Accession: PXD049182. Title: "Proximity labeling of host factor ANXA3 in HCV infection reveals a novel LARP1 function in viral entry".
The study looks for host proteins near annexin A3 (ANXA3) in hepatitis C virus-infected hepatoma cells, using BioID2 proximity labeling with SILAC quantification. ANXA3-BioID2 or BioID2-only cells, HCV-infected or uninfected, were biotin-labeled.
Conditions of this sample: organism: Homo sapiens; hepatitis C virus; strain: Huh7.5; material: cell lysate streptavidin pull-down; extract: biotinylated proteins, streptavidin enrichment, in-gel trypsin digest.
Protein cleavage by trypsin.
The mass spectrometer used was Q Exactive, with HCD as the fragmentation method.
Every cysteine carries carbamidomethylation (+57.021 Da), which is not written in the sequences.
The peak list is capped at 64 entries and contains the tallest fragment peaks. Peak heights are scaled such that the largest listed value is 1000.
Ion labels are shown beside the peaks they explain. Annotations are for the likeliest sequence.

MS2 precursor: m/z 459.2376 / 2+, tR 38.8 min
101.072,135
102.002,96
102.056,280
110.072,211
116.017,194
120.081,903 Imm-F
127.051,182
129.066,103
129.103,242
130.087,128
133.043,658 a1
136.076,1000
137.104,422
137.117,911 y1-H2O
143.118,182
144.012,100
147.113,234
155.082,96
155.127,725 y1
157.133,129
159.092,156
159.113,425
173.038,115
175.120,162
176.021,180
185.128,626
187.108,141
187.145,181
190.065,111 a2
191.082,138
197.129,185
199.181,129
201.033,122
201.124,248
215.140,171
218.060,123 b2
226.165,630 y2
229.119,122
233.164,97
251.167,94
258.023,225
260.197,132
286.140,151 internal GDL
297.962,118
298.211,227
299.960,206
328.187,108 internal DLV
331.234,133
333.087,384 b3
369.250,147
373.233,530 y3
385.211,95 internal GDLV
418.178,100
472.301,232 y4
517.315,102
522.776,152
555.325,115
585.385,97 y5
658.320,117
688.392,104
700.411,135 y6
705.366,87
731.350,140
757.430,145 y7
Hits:
1. CGDLVFAK(+8.01) (0.99)
Modified residues: a heavy SILAC label on K8
Formula: C34[13C]6H64N8[15N]2O12S
Intensity explained: 39%
Bonds covered: 7 of 7
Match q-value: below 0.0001
Residues the ladder does not order: none